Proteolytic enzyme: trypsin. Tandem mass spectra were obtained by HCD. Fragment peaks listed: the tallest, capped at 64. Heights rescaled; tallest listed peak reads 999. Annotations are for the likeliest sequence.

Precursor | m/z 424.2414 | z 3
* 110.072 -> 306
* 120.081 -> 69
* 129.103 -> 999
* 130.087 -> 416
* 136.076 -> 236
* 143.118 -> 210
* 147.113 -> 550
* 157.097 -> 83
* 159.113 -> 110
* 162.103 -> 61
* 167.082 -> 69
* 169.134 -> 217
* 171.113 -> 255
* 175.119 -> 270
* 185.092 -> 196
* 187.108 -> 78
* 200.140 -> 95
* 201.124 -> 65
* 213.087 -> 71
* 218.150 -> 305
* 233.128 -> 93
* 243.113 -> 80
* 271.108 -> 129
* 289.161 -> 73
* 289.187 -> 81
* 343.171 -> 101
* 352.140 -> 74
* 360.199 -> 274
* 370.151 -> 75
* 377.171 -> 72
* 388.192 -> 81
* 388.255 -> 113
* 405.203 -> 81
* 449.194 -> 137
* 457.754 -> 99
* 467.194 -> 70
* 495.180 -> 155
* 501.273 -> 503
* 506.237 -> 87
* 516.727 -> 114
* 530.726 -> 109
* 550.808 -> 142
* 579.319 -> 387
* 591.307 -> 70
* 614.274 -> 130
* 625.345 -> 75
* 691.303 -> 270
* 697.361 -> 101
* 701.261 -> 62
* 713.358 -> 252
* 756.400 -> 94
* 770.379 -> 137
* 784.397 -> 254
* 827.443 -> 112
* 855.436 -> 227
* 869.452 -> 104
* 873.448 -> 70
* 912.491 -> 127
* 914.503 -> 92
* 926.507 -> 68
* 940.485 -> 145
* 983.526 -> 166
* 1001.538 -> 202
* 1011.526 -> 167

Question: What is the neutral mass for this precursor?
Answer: Evaluating 3 × (m/z − 1.00728) gives 1269.702 Da.

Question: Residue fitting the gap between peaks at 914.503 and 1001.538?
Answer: It works out to 87.035, which fits serine (S) (residue mass 87.032).

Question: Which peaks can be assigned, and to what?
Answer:
m/z 147.113: y1 +K
m/z 218.150: y2 +A
m/z 289.187: y3 +A
m/z 388.255: y4 +V
m/z 914.503: y9
m/z 457.754: y9++
m/z 1001.538: y10 +S
m/z 550.808: y11++ +V
m/z 579.319: y12++ +G
m/z 171.113: b2 +LG
m/z 501.273: b6
m/z 129.103: y1-H2O
m/z 130.087: y1-NH3
m/z 200.140: y2-H2O
m/z 201.124: y2-NH3
m/z 983.526: y10-H2O
m/z 143.118: a2
m/z 388.192: internal SGSR

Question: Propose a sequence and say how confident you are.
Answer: LGVSGSRPEVAAK - secure

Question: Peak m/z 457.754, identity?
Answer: m/z 457.754 represents y9++, namely the last 9 residues (GSRPEVAAK), charge 2+.

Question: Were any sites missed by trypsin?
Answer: No site was missed.

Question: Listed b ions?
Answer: b2 and b6.

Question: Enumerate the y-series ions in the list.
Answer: y1, y2, y3, y4, y9, y10, y11 and y12.